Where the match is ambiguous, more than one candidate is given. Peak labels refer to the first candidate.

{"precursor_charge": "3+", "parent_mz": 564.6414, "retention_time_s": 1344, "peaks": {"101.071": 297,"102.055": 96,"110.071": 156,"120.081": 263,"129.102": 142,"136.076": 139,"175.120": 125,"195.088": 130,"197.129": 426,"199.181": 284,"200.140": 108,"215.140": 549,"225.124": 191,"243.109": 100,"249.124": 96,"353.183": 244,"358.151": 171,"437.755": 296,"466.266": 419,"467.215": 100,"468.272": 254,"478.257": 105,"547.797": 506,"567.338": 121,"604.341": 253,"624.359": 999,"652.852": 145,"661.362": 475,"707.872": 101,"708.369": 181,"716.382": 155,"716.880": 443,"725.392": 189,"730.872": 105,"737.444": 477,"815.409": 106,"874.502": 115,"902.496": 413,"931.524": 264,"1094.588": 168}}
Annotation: 175.12 -> y1 +R, 468.27 -> y4 +GHV, 567.34 -> y5 +V, 624.36 -> y6 +G, 737.44 -> y7 +I, 874.50 -> y8 +H, 437.76 -> y8++, 931.52 -> y9 +G, 466.27 -> y9++, 1094.59 -> y10 +Y, 547.80 -> y10++, 604.34 -> y11++ +L, 661.36 -> y12++ +N, 725.39 -> y13++ +Q, 652.85 -> y12-NH3++, 716.88 -> y13-NH3++, 225.12 -> b2-H2O, 353.18 -> b3-H2O, 102.06 -> a1, 215.14 -> a2, 195.09 -> internal GH, 243.11 -> internal QN, 358.15 -> internal YGH, 101.07 -> Q immonium, 110.07 -> H immonium, 136.08 -> Y immonium
Candidates, best first:
* ELQNLYGHIGVGHVR 99%
Mods: none
Formula: C75H118N24O21
Theoretical neutral mass: 1690.8903 Da
Precursor error: +7.1 ppm
Matched intensity: 74%
Species: Methanococcus maripaludis
Observed mass: 1690.902 Da

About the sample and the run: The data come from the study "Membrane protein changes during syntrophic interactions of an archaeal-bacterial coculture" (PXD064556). Organisms in this study: Nitratidesulfovibrio vulgaris str. Hildenborough and Methanococcus maripaludis S2. The sample: treatment: monoculture; material: whole cells; medium: CCMA medium, anaerobic, 37 °C; time: stationary phase. The digest was prepared with trypsin. MS2 spectra: HCD, acquired on Orbitrap Exploris 480.